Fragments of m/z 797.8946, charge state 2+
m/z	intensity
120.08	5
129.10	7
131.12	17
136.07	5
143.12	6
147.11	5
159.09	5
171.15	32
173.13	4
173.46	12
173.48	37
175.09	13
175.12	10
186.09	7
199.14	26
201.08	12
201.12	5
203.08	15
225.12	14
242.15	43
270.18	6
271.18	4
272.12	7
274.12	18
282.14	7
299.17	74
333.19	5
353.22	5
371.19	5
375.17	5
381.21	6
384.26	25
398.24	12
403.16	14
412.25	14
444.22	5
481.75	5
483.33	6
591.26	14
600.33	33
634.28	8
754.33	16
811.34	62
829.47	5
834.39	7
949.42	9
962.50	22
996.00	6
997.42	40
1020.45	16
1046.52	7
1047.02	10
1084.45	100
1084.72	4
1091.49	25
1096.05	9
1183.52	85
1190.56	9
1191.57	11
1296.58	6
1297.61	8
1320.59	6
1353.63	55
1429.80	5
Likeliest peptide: LQGIVSWGYGC[+57.0215]AQR
Assignment confidence: high
PTMs: carbamidomethylation on C11
Chemical formula: C70H107N21O20S
Bonds covered: 9 of 13
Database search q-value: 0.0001
Neutral mass: 1593.775 Da
Residues the ladder does not order: L1-Q2, G10-Q13
Interpreted peaks:
mz,ion
136.07,Y immonium
159.09,W immonium
175.12,y1
186.09,QG internal
225.12,b2-NH3
242.15,b2
270.18,GIV internal
271.18,a3
282.14,b3-NH3
299.17,b3
384.26,a4
398.24,QGIV internal
412.25,b4
591.26,y5
754.33,y6
811.34,y7
997.42,y8
1084.45,y9
1183.52,y10
1353.63,y12
Looks chimeric with: MAAEVAADSLGDEWK (2+, m/z 796.87): y1 147.11, b2 203.08, b3 274.12, y2 333.19, b4 403.16, y5 634.28, y7 834.39, y8 949.42, y9 1020.45, y10 1091.49, y11 1190.56

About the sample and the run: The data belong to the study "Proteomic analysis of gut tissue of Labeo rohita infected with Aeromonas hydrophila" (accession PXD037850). The sample originates from Labeo rohita. Sample details: material: intestine tissue; treatment: vehicle (PBS injection); time: 48 hours post infection. The digesting enzyme was trypsin. The peptide ions were fragmented by HCD; the mass spectrometer was Orbitrap Fusion.